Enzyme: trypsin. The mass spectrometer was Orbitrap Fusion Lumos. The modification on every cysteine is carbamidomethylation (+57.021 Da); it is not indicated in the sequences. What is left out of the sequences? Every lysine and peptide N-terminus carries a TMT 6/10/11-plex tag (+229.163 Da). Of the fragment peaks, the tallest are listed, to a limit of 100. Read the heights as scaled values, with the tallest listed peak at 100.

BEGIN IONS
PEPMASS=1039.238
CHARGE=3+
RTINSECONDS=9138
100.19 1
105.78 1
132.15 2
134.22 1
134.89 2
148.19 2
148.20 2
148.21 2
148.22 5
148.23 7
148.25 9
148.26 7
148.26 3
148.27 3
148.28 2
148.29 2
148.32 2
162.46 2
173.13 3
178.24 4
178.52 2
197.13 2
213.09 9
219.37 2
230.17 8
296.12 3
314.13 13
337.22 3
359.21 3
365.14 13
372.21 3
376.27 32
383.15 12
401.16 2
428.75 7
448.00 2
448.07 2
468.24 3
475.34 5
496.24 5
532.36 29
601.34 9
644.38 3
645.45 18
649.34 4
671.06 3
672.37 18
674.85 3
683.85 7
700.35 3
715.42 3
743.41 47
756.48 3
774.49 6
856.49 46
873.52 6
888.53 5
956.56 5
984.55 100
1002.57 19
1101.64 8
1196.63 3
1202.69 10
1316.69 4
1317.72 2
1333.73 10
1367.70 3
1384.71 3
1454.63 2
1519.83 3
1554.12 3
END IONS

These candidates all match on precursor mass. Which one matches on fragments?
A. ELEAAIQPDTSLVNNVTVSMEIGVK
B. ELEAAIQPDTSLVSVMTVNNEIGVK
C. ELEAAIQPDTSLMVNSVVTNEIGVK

ELEAAIQPDTSLVSVMTVNNEIGVK, candidate B. How many b and y ions match? 14 for A, 19 for B and 14 for C.

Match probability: 0.99
Fragment matches: int PD 213.09; intact tag 230.17; int PDT-18 296.12; int PDT 314.13; b1 359.21; y1 376.27; int PDTS 401.16; y2 475.34; y3 532.36; b3 601.34; a4 644.38; y4 645.45; b4 672.37; a5 715.42; b5 743.41; y5-18 756.48; y5 774.49; b6 856.49; y6 888.53; a7 956.56; b7 984.55; y7 1002.57; y8 1101.64; b9 1196.63; y9 1202.69; y10-17 1316.69; y10 1333.73; b11 1384.71; y12 1519.83